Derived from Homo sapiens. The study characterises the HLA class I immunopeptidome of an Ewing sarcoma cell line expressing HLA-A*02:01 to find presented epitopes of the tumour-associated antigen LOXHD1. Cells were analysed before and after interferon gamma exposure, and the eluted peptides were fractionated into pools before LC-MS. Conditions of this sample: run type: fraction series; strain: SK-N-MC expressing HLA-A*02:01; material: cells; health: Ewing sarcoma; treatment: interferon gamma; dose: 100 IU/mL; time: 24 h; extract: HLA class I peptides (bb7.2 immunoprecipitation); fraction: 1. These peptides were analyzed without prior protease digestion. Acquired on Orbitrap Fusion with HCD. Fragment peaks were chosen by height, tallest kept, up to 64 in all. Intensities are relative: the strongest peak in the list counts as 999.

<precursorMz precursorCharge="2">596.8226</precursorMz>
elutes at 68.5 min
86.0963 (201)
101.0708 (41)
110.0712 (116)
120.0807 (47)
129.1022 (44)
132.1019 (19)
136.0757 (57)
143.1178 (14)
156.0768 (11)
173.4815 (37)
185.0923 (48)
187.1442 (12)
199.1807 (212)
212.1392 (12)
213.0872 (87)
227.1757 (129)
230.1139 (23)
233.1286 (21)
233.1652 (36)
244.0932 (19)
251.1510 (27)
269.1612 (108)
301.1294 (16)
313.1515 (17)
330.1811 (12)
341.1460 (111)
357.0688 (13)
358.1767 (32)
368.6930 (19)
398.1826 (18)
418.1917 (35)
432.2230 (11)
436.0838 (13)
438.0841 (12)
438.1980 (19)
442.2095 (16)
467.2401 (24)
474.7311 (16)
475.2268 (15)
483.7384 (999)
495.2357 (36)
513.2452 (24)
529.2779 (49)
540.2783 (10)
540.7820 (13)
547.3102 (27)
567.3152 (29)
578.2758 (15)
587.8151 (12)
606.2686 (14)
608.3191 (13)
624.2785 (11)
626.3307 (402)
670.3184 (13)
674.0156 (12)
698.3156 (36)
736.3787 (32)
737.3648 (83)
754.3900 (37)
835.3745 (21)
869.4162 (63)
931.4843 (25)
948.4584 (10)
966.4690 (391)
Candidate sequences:
* LLPDQPPYHL (very strong, 99%)
Theoretical neutral mass: 1191.6288 Da
Error: +1.5 ppm
Backbone bonds with an ion: 9 of 9
Protein match: Ubiquitin/ISG15-conjugating enzyme E2 L6 (UBE2L6, O14933)
Position in protein: 39-48
Organism: Homo sapiens
Observed mass: 1191.631 Da
Order taken from the database: none
Interpreted peaks: 86.0963 -> immonium L/I, 101.0708 -> immonium Q, 110.0712 -> immonium H, 132.1019 -> y1, 136.0757 -> immonium Y, 185.0923 -> PD-CO internal, 199.1807 -> a2, 213.0872 -> PD internal, 227.1757 -> b2, 244.0932 -> DQ internal, 251.1510 -> y2-H2O, 269.1612 -> y2, 301.1294 -> YH internal, 341.1460 -> PDQ internal, 358.1767 -> PPY internal, 398.1826 -> PYH internal, 432.2230 -> y3, 438.1980 -> PDQP internal, 474.7311 -> y8-H2O++, 475.2268 -> y8-NH3++, 483.7384 -> y8++, 495.2357 -> PPYH internal, 529.2779 -> y4, 540.2783 -> y9++, 540.7820 -> y9++ isotope, 567.3152 -> b5, 587.8151 -> prec-H2O++, 626.3307 -> y5, 698.3156 -> PDQPPY internal, 737.3648 -> y6-NH3, 754.3900 -> y6, 869.4162 -> y7, 948.4584 -> y8-H2O, 966.4690 -> y8